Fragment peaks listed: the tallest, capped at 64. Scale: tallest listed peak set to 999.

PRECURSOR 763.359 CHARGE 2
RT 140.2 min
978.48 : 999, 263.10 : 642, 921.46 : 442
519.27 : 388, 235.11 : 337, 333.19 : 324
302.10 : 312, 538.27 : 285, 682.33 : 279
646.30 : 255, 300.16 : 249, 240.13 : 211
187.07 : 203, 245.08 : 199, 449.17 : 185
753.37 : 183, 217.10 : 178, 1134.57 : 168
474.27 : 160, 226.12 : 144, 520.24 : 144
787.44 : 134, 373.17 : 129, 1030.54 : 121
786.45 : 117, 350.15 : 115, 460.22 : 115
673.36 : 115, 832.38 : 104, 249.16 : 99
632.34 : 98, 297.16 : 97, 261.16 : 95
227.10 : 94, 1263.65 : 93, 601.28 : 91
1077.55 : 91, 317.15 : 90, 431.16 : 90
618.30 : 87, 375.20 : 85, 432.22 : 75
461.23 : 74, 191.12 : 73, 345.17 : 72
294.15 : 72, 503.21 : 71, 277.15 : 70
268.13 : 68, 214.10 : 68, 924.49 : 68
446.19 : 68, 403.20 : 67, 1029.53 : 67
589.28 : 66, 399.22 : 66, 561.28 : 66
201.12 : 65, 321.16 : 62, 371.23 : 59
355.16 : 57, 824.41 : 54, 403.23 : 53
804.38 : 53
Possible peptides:
1) FDEGVGPAAYWWK - confident
Mods: none; Molecular formula: C75H96N16O19; Calculated monoisotopic mass: 1524.7038 Da; Protein's organism: Chlorobaculum tepidum; Stretches of unproven order: F1-D2, W12-K13
Interpreted peaks: y2 at 333.19; y3 at 519.27; y4 at 682.33; y5 at 753.37; y6 at 824.41; y7 at 921.46; y7 2+ at 461.23; y8 at 978.48; y9 at 1077.55; y10 at 1134.57; b2 at 263.10; b4 at 449.17; b4-H2O at 431.16; a2 at 235.11; internal GPA at 226.12; internal PAA at 240.13; internal DE at 245.08; internal GPAA at 297.16; internal DEG at 302.10; internal WW-CO at 345.17; internal YW at 350.15; internal WW at 373.17; internal PAAY at 403.20; internal PAAYW at 589.28
Likely co-fragmented peptide: ADLVYLAGGYPELHAEALAANK [z=3] - b2 at 187.07; y2 at 261.16; b3 at 300.16; b4 at 399.22; y4 at 403.23; y9 at 924.49

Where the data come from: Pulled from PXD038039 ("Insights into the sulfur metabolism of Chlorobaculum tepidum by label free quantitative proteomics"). organism=Chlorobaculum tepidum TLS. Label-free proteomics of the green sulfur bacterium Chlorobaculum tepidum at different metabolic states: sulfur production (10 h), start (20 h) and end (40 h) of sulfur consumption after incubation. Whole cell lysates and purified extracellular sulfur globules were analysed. Digestion was done with trypsin. Dissociation method: HCD.